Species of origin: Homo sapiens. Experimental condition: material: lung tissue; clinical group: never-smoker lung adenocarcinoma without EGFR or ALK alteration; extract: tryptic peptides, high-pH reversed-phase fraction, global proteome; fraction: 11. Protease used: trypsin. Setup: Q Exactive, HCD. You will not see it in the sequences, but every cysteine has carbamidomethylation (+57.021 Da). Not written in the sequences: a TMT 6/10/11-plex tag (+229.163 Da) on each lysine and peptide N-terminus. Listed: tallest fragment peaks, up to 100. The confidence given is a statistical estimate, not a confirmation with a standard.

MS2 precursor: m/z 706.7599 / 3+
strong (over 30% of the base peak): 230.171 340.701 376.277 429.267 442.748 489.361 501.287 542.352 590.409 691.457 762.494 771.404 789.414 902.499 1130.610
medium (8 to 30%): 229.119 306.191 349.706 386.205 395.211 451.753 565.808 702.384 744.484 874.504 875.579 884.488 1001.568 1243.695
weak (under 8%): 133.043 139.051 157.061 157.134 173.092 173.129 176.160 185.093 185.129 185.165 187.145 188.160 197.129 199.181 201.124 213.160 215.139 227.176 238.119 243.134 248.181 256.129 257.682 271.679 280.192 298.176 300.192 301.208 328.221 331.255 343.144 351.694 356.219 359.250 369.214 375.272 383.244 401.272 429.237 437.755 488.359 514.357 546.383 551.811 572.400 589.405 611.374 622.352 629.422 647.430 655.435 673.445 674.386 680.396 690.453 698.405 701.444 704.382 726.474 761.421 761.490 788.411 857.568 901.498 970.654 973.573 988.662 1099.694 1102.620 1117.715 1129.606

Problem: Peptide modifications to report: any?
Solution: No, none.

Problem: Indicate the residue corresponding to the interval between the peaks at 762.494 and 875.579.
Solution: The separation is 113.085, consistent with leucine or isoleucine (L/I) at residue mass 113.084.

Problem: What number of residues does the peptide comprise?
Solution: Its length is 15 residues.

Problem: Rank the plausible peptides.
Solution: {"AQICSLVELLATTLK": 0.99}

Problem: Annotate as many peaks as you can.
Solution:
  133.043 imm(C(cam))
  157.134 internal LA-CO
  173.092 internal AT
  173.129 internal SL-CO
  185.129 internal LA
  185.165 internal LV-CO
  187.145 internal TL-CO
  197.129 internal TL-H2O
  199.181 internal LL-CO
  201.124 internal SL
  213.160 internal LV
  215.139 internal TL
  227.176 internal LL
  229.119 internal VE
  230.171 whole tag
  243.134 internal EL
  300.192 internal SLV
  301.208 b1
  356.219 internal ELL
  359.250 y1-NH3
  376.277 y1
  401.272 a2
  429.237 internal SLVE
  429.267 b2
  489.361 y2
  514.357 a3
  542.352 b3
  572.400 y3-H2O
  590.409 y3
  673.445 y4-H2O
  674.386 a4
  691.457 y4
  702.384 b4
  744.484 y5-H2O
  761.421 a5
  762.494 y5
  771.404 b5-H2O
  789.414 b5
  857.568 y6-H2O
  874.504 a6
  875.579 y6
  884.488 b6-H2O
  902.499 b6
  970.654 y7-H2O
  973.573 a7
  988.662 y7
  1001.568 b7
  1099.694 y8-H2O
  1102.620 a8
  1117.715 y8
  1130.610 b8
  1243.695 b9

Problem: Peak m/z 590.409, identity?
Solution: The ion observed at m/z 590.409 is y3. It represents the last 3 residues (TLK), charge 1+.

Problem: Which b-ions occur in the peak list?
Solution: b1, b2, b3, b4, b5, b6, b7, b8 and b9.

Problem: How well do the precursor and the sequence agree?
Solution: Theoretical m/z 706.7585; mass error +2.0 ppm.

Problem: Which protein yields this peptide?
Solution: Conserved oligomeric Golgi complex subunit 1 (COG1, Q8WTW3), residues 253 to 267.